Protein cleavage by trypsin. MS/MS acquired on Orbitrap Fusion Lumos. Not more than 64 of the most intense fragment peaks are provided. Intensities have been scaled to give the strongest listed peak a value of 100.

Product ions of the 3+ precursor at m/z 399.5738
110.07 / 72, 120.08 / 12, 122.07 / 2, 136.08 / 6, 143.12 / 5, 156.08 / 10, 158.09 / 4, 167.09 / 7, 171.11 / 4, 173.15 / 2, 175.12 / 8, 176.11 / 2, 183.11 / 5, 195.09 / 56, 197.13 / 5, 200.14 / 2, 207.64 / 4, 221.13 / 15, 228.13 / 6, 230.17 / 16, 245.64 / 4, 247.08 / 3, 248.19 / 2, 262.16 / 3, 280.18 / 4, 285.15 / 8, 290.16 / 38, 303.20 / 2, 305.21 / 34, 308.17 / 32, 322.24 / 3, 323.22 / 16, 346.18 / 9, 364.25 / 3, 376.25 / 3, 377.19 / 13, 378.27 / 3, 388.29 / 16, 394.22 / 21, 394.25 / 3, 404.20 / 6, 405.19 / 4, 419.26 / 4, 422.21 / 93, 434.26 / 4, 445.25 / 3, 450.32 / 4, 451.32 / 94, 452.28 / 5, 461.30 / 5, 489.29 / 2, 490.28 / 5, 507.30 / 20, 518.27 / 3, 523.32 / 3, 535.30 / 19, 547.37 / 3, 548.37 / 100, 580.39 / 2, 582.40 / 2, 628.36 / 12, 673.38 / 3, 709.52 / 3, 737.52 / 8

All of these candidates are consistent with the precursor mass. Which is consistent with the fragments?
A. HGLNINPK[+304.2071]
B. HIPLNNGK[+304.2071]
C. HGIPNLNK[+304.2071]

Pick A, HGLNINPK[+304.2071]. Matches (b and y ions) = 6 for A, 1 for B and 3 for C.

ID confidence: 99%
Peak assignments: 451.32 y1 +K[+304.2071], 548.37 y2 +P, 195.09 b2 +HG, 308.17 b3 +L, 422.21 b4 +N, 535.30 b5 +I, 290.16 b3-H2O, 404.20 b4-H2O, 405.19 b4-NH3, 518.27 b5-NH3, 167.09 a2, 280.18 a3, 394.22 a4, 507.30 a5, 143.12 internal GL-CO, 171.11 internal GL, 200.14 internal LN-CO, 228.13 internal LN, 285.15 internal GLN, 110.07 imm H, 305.21 intact tag